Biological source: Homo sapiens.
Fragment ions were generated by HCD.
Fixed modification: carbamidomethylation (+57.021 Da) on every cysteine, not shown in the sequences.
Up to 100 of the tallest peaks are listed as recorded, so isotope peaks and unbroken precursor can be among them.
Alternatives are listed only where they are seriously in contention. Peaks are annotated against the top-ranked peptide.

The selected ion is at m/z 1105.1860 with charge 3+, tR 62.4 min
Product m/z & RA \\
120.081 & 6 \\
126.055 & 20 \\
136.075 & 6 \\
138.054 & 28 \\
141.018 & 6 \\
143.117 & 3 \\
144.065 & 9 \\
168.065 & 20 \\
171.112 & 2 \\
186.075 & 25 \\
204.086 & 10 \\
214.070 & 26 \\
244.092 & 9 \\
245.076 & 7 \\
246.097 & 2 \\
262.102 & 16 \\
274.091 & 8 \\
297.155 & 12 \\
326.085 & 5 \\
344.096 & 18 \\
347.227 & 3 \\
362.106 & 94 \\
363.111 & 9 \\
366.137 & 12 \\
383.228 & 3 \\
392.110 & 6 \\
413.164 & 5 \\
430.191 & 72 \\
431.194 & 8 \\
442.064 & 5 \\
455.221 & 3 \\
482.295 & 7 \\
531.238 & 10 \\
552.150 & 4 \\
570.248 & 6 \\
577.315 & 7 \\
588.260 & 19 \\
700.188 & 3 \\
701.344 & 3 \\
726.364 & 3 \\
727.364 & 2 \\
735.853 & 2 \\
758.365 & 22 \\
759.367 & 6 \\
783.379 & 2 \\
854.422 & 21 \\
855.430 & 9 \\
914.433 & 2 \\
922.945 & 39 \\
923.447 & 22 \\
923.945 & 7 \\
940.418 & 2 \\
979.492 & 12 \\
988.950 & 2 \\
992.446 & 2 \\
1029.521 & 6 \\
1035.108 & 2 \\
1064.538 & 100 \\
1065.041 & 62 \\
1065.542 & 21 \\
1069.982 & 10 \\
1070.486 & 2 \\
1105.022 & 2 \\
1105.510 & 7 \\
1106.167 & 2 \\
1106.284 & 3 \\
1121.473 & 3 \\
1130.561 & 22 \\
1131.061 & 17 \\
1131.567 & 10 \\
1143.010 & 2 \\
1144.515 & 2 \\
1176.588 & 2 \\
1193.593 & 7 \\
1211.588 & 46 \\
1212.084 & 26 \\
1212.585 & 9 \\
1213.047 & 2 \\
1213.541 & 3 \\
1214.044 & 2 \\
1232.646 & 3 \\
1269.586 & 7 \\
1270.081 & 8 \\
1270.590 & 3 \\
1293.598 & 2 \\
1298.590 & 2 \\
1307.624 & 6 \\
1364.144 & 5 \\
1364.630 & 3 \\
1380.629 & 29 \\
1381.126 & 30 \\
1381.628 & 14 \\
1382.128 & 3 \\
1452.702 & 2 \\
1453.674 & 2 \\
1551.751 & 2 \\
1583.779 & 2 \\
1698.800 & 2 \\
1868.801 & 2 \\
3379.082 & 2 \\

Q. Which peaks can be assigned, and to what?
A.
* 430.191 = y4
* 758.365 = y8
* 854.422 = b8
* 588.260 = y6
* 262.102 = y2
* 297.155 = int PAQ
* 531.238 = y5
* 855.430 = b8 iso1
* 244.092 = y2-H2O
* 431.194 = y4 iso1
* 1193.593 = b11
* 245.076 = y2-NH3
* 482.295 = b5
* 136.075 = imm Y
* 759.367 = y8 iso1
* 120.081 = imm F
* 570.248 = y6-H2O
* 392.110 = int DM[Oxidation]E
* 1029.521 = y11
* 413.164 = y4-NH3
* 726.364 = b7
* 383.228 = b4
* 701.344 = y7
* 727.364 = b7 iso1
* 1452.702 = b13-H2O
* 1453.674 = b13-NH3
* 1176.588 = y12
* 1583.779 = b14
* 1698.800 = b15

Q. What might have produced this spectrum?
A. APTLVDEQPLENYLDM[Oxidation]EYFGTIGIGTPAQD
Chance of being right: 0.99